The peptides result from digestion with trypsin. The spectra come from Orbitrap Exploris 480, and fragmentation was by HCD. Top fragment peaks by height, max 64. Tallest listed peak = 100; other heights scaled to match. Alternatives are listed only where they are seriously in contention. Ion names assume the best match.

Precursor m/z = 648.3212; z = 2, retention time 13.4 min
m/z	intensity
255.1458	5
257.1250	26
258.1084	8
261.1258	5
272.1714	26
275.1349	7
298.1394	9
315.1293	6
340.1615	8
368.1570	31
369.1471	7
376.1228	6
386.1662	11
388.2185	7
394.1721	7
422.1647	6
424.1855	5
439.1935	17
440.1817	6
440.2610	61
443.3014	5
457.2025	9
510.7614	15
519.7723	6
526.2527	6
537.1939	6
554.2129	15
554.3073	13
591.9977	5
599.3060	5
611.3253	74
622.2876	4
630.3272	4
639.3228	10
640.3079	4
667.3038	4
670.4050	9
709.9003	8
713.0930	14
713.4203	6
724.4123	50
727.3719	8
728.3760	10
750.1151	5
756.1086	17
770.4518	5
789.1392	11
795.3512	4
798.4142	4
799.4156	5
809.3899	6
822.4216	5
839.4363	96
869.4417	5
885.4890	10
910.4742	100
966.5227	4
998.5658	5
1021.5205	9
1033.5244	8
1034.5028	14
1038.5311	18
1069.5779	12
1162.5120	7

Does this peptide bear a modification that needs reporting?
None.

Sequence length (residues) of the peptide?
13 residues long.

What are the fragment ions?
272.17: y2 | 440.26: y4 | 554.31: y5 | 611.33: y6 | 724.41: y7 | 839.44: y8 | 910.47: y9 | 1038.53: y10 | 519.77: y10++ | 258.11: b3 | 386.17: b4 | 457.20: b5 | 255.15: y2-NH3 | 510.76: y10-H2O++ | 368.16: b4-H2O | 439.19: b5-H2O | 440.18: b5-NH3 | 667.30: b7-H2O | 257.13: internal GAQ | 315.13: internal QAD | 340.16: internal GNPA

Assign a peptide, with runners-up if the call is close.
EGAQADLGNPAPR
Chance of being right: 99%
Further peaks fit a co-eluting peptide: M[Oxidation]IYAAPNQPGSK (2+), giving 261.13: b2 | 388.22: y4 | 727.37: y7 | 798.41: y8 | 869.44: y9